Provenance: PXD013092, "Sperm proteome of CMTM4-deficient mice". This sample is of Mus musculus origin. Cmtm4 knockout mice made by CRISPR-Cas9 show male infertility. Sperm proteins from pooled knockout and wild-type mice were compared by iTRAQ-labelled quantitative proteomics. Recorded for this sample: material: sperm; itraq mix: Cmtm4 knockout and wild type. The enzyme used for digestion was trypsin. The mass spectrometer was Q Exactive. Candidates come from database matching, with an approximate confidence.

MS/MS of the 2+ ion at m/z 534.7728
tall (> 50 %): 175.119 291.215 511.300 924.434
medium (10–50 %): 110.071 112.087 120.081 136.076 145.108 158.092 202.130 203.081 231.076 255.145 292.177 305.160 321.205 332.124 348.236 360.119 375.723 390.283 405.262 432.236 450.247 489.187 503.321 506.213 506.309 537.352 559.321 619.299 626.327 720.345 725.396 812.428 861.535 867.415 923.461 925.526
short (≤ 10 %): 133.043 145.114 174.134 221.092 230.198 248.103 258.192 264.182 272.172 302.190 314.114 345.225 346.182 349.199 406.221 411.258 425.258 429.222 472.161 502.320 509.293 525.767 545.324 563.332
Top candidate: (+144.10)-GFTIC(+57.02)GNR
Probability correct: 99%
Modified residues: an iTRAQ 4-plex tag on the N-terminus and carbamidomethylation on C5 | Molecular formula: C42[13C]3H73N14[15N]O13S | Theoretical neutral mass: 1067.5304 Da | Precursor error: +0.6 ppm | Intensity explained: 34% | Bonds covered: 6 of 7 | Source protein: NADH dehydrogenase [ubiquinone] 1 alpha subcomplex assembly factor 3 (Ndufaf3, Q9JKL4) | Taxon: Mus musculus | Precursor neutral mass: 1067.531 Da | Residues the ladder does not order: G6-N7
What each peak is:
  175.119 y1
  346.182 y3
  506.213 y4
  619.299 y5
  720.345 y6
  867.415 y7
  202.130 b1
  349.199 b2
  450.247 b3
  563.332 b4
  158.092 y1-NH3
  489.187 y4-NH3
  432.236 b3-H2O
  545.324 b4-H2O
  174.134 a1
  321.205 a2
  525.767 parent-H2O²⁺
  112.087 Imm-R-NH3
  120.081 Imm-F
  133.043 Imm-C(cam)
  145.108 tag ion